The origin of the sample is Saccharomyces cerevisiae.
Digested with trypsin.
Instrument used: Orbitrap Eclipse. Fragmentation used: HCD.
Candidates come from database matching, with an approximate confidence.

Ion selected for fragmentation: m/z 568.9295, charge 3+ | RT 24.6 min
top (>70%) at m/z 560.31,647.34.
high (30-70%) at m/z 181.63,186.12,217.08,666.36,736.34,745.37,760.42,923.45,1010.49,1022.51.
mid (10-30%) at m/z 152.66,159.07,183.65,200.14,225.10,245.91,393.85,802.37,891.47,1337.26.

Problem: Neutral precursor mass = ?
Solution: The neutral mass is 1703.767 Da, from (m/z − 1.00728) × 3.

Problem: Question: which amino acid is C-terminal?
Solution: Arginine, symbol R.

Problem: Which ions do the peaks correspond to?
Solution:
mz,ion
647.34,y6+
560.31,y5+
1022.51,y9+
760.42,y7+
217.08,b2+
186.12,y3-H2O++
736.34,y13-NH3++
891.47,y8+
802.37,y14++
225.10,internal SH

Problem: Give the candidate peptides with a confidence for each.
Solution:
* TDQNSHMMLSGNLTR (0.99)

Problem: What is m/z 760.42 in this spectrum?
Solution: Ion: y7+. m/z: 760.42. Corresponds to the last 7 residues (LSGNLTR), charge 1+.

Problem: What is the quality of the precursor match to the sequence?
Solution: Calc. m/z 568.9313, error -3.1 ppm.

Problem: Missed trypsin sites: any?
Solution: No missed sites.

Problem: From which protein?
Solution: F-actin-capping protein subunit beta (CAP2, P13517), residues 191 to 205.